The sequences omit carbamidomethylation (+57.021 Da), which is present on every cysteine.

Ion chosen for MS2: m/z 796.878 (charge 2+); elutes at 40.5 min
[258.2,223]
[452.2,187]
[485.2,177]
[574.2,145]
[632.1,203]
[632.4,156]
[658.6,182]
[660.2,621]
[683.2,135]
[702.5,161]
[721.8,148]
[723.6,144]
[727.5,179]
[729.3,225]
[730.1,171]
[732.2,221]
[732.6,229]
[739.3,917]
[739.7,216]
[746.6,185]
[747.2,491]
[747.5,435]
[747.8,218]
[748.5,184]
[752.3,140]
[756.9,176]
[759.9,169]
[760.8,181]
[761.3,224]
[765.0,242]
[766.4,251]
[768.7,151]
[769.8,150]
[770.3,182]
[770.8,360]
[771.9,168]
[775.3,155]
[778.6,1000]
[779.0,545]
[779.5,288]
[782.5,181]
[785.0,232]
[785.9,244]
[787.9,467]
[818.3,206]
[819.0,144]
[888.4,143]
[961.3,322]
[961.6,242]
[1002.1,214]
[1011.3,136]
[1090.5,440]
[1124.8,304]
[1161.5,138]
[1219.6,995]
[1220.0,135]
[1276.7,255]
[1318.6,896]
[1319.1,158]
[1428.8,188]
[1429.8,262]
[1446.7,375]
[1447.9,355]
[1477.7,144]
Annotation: {"632.4": "y5", "683.2": "y12++", "1477.7": "y13", "739.3": "y13++", "961.3": "b9", "1090.5": "b10", "1219.6": "b11", "1318.6": "b12", "1446.7": "b13", "258.2": "y2-NH3", "761.3": "y6-H2O", "1276.7": "y11-NH3", "1428.8": "b13-H2O", "787.9": "p-H2O++", "1447.9": "b13 isotope"}
Rank 1: DIAERGATM[Oxidation]EEVQK (99%)
PTMs: oxidation on M9
Calculated monoisotopic mass: 1591.7512 Da
Explained intensity: 34%
Bond coverage: 7 of 13
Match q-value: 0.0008
Precursor neutral mass: 1591.741 Da

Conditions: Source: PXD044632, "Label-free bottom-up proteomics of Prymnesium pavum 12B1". The sample comes from Prymnesium parvum. Sample conditions: strain: 12B1; material: lyophilized cell pellet; extract: tryptic peptides (urea/SDS lysate). The digestion used trypsin. Instrument: Orbitrap Fusion, CID. Expect fragment mass errors of up to 0.5 m/z.